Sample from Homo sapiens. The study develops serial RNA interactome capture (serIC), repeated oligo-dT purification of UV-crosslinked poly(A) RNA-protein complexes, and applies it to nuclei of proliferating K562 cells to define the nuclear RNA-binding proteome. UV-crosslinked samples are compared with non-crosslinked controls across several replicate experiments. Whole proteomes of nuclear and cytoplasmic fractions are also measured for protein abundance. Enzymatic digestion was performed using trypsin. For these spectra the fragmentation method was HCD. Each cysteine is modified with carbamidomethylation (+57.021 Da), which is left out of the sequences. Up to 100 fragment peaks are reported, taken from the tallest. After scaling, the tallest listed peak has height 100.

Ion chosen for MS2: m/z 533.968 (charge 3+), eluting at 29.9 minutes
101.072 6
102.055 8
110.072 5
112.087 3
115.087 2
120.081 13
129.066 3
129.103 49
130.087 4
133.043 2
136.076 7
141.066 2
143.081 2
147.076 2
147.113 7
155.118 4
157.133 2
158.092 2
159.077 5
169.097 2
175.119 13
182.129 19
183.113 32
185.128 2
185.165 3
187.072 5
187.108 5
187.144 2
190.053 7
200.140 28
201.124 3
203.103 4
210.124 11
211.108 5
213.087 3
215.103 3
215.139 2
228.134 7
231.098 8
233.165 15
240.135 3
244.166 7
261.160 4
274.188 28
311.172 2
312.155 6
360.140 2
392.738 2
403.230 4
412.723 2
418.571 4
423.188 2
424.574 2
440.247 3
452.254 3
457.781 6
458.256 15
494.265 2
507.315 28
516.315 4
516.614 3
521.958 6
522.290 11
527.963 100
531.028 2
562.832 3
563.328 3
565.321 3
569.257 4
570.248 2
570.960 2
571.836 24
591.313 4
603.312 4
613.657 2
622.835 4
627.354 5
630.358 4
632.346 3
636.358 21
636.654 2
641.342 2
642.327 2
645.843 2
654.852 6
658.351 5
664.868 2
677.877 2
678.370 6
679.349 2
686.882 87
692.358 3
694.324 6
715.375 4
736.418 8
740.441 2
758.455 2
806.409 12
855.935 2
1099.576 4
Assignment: QVTEEVRKNIEVR
Estimated confidence: almost certain
PTMs: none; Theoretical neutral mass: 1598.8740 Da; Bonds covered: 12 of 12; Neutral mass: 1598.882 Da; Residues whose order the peaks leave open: none
Annotation: p-H2O^3+ at 527.963, y11^2+ at 686.882, VT-H2O internal at 183.113, a2 at 200.140, y2 at 274.188, y8^2+ at 507.315, y9^2+ at 571.836, y10^2+ at 636.358, y11^3+ at 458.256, y1 at 175.119, b2-H2O at 210.124, y12^2+ at 736.418, TE internal at 231.098, imm(E) at 102.055, b2 at 228.134, b3-NH3 at 312.155, y11-NH3^2+ at 678.370, y7^2+ at 457.781, b11-H2O^2+ at 654.852, a1 at 101.072, y10-H2O^2+ at 627.354, b2-NH3 at 211.108, TE-CO internal at 203.103, y3 at 403.230, y4 at 516.315, y5 at 630.358, b5-H2O at 569.257, TE-H2O internal at 213.087, y9-NH3^2+ at 563.328, y9-H2O^2+ at 562.832, VT internal at 201.124, imm(R-NH3) at 112.087, y6 at 758.455, y11-H2O^2+ at 677.877, TEE internal at 360.140, y1-NH3 at 158.092, y10^3+ at 424.574, y6-H2O at 740.441, b3-H2O at 311.172